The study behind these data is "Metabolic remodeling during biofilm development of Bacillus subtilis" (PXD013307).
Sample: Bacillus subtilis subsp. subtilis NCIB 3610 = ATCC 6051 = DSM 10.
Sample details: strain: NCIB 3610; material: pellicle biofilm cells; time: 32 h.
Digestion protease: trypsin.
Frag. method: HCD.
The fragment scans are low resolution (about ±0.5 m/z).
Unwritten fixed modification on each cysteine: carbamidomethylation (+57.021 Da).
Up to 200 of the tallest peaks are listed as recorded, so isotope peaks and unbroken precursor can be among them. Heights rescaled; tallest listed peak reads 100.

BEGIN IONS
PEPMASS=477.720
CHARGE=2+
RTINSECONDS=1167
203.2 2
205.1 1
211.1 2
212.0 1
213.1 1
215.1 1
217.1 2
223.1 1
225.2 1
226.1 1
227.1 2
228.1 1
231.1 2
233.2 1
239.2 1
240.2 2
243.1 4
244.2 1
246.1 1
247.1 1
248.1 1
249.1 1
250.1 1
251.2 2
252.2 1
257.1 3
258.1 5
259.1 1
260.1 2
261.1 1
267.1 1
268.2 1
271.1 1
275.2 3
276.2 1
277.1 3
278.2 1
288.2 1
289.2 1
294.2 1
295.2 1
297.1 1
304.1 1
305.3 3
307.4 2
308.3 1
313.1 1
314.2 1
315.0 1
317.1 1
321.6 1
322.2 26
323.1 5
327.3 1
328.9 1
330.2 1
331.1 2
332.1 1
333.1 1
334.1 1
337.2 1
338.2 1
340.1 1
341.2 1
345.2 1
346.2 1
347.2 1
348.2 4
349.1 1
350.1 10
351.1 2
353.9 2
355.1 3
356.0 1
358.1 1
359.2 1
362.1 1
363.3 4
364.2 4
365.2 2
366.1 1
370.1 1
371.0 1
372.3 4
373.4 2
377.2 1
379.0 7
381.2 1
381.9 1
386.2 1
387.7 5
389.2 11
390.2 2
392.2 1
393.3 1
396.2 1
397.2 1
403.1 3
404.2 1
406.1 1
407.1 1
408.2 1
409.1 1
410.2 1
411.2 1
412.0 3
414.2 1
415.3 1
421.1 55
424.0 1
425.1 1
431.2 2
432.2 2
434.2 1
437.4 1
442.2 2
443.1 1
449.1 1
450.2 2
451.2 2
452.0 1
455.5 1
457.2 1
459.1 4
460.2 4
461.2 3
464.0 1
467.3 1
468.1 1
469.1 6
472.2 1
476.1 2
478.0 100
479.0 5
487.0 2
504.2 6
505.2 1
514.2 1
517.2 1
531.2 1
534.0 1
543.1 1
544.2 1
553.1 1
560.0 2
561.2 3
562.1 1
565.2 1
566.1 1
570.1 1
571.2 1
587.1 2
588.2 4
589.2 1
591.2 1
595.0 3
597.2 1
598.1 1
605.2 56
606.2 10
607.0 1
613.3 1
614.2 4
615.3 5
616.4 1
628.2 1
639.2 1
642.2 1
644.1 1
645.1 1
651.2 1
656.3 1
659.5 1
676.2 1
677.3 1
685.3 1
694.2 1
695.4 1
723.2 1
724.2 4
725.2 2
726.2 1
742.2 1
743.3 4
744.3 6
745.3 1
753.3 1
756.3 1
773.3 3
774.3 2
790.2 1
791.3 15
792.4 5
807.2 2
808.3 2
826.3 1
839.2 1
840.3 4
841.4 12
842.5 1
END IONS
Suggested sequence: YWTDNQK
Chance of being right: 0.99
PTMs: none
Formula: C43H59N11O14
Cleavages seen: 5 of 6
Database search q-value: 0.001
Species: Bacillus subtilis
Precursor neutral mass: 953.425 Da
Peaks accounted for:
mz,ion
275.2,y2
389.2,y3
504.2,y4
605.2,y5
791.3,y6
350.1,b2
257.1,y2-H2O
258.1,y2-NH3
773.3,y6-H2O
322.2,a2
351.1,b2 13C
390.2,y3 13C
505.2,y4 13C
606.2,y5 13C
792.4,y6 13C